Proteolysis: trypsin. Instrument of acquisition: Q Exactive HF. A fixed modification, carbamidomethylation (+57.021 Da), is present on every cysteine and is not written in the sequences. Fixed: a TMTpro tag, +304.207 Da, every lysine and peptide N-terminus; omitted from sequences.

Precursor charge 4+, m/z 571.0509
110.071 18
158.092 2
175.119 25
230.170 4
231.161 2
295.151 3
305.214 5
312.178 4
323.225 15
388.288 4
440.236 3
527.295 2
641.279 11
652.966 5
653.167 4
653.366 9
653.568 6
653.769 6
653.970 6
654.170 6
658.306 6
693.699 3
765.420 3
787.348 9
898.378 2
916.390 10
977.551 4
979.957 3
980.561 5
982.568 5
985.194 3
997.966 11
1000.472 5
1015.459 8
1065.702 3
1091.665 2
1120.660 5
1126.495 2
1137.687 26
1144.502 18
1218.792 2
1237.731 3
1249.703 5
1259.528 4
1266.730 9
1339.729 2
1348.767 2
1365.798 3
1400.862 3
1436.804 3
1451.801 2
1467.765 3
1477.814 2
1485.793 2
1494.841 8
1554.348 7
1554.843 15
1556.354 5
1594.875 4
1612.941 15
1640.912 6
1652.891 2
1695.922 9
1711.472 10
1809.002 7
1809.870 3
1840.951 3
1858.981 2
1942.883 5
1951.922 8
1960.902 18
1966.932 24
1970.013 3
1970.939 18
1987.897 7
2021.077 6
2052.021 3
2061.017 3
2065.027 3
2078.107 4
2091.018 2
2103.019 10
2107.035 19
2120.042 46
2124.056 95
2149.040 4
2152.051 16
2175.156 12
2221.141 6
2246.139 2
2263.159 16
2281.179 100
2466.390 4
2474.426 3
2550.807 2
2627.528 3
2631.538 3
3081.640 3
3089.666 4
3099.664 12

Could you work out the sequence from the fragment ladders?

Since the precursor at m/z 571.0509 has charge 4+, its neutral mass is 2280.174 Da.

y ladder, starting at 19.018 for water plus a proton, read from the C-terminus:
y1 175.119: +156.101 = R
y2 312.178: +137.059 = H
y3 440.236: +128.058 = Q
y ion 658.306: +218.070 = a gap that could be A + M(+15.99), or M + S
y ion 787.348: +129.042 = E
y ion 916.390: +129.042 = E
y ion 1015.459: +99.069 = V
y ion 1144.502: +129.043 = E
y ion 1259.528: +115.026 = D
Taking the last y ion from MH+ leaves 1021.65 = an open gap

From a start of one proton (1.007), the b ions read from the N-terminal end:
b ion 1137.687: +1136.680 = an open gap
b ion 1266.730: +129.043 = E
b ion 1365.798: +99.068 = V
b ion 1494.841: +129.043 = E
b ion 1970.013: +475.172 = an open gap
From the last b ion to the whole peptide (MH+, less water): 293.16 = a gap that could be H + R

So far the sequence reads (1021.65 Da)DEVEE(218.070 Da)QHR, with masses in place of the unread parts.

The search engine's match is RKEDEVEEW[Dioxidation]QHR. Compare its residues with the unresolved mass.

1021.65 = [TMTpro]-RK[TMTpro]E (calculated 1021.653)
218.070 = W[Dioxidation] (calculated 218.069)
The whole peptide comes to 2280.174 Da, against 2280.174 measured.

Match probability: 0.90
Matched peaks: parent = 2281.179 | b4 = 1137.687 | y1 = 175.119 | y8 = 1144.502 | immonium H = 110.071 | y4-NH3 = 641.279 | y6 = 916.390 | y5 = 787.348 | b5 = 1266.730 | y7 = 1015.459 | b7 = 1494.841 | y4 = 658.306 | b5-NH3 = 1249.703 | b4-NH3 = 1120.660 | tag ion = 305.214 | y2 = 312.178 | y9 = 1259.528 | b10 = 1970.013 | y3 = 440.236 | b6 = 1365.798 | y2-NH3 = 295.151 | y1-NH3 = 158.092 | y6-H2O = 898.378 | b6-NH3 = 1348.767 | y8-H2O = 1126.495 | b1++ = 231.161 | b7-NH3 = 1477.814